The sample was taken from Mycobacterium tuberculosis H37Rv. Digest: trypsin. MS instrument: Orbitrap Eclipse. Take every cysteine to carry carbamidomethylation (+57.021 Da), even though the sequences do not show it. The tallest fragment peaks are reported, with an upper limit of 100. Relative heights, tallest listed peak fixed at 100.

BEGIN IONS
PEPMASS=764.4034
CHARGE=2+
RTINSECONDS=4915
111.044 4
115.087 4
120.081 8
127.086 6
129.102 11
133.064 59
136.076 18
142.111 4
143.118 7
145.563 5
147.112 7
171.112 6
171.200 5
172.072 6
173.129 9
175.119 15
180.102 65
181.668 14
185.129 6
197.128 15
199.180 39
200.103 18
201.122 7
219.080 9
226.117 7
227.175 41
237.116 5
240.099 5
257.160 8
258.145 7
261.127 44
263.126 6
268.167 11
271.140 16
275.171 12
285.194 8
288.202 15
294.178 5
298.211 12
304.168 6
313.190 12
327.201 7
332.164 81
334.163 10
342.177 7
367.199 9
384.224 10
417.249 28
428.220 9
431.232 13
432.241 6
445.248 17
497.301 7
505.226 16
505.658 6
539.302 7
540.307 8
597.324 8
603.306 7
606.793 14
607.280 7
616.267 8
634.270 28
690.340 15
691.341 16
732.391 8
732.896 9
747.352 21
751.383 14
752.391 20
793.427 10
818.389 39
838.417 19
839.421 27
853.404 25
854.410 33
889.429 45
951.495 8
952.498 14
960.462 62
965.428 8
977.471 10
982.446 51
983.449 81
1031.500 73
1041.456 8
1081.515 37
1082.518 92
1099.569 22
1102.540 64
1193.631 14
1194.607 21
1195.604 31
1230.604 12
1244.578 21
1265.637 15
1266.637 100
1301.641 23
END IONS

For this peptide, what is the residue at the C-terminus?
That is lysine (K).

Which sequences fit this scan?
LLAQAAAAALEDDQK - firm

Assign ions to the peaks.
129.10 y1-H2O+; 147.11 y1+; 199.18 a2+; 227.18 b2+; 257.16 y2-H2O+; 258.15 y2-NH3+; 271.14 internal AQA; 275.17 y2+; 298.21 b3+; 327.20 internal AAAL; 342.18 internal AQAA; 384.22 internal LAQA; 497.30 b5+; 505.23 y4+; 606.79 y12-H2O++; 607.28 y12-NH3++; 616.27 y5-H2O+; 634.27 y5+; 747.35 y6+; 818.39 y7+; 889.43 y8+; 960.46 y9+; 1031.50 y10+; 1102.54 y11+; 1230.60 y12+; 1301.64 y13+
Apparently also in the isolation window: LM(ox)ALVEYSADEIR (2+), giving 175.12 y1+; 261.13 b2+; 288.20 y2+; 332.16 b3+; 445.25 b4+; 603.31 y5+; 690.34 y6+; 853.40 y7+; 982.45 y8+; 1081.52 y9+; 1194.61 y10+; 1265.64 y11+